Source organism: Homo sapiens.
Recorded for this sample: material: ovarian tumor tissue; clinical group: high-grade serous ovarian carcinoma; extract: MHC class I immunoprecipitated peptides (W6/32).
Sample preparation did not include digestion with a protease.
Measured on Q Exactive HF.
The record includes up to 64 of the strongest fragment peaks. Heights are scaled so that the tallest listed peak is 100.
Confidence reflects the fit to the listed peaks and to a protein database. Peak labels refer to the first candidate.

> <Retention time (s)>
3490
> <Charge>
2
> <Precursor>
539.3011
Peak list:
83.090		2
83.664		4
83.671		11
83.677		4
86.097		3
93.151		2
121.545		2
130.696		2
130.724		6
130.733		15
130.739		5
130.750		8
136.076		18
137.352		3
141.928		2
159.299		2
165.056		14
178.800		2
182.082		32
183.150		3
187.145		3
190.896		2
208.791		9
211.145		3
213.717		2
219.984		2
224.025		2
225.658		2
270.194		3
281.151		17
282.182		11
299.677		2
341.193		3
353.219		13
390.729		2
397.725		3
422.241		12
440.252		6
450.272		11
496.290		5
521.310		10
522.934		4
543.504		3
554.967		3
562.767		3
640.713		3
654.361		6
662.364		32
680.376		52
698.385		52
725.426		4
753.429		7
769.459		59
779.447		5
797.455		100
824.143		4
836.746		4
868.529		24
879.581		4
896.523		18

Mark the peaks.
86.097	immonium L/I
136.076	immonium Y
182.082	y1
183.150	internal LP-CO
211.145	internal LP
270.194	b2
281.151	y2
440.252	b8-NH3++
496.290	b4
680.376	b6-H2O
698.385	b6
769.459	a7
779.447	b7-H2O
797.455	b7
868.529	a8
896.523	b8

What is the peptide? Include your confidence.
RLPETTVVY
Chance of being right: 99%

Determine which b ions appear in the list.
b2, b4, b6, b7 and b8.

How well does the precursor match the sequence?
By calculation the m/z is 539.3006, which means an error of +1.0 ppm.

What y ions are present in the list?
y1 and y2.

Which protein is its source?
Uridine-cytidine kinase 1 (UCK1, Q9HA47), residues 122 to 130.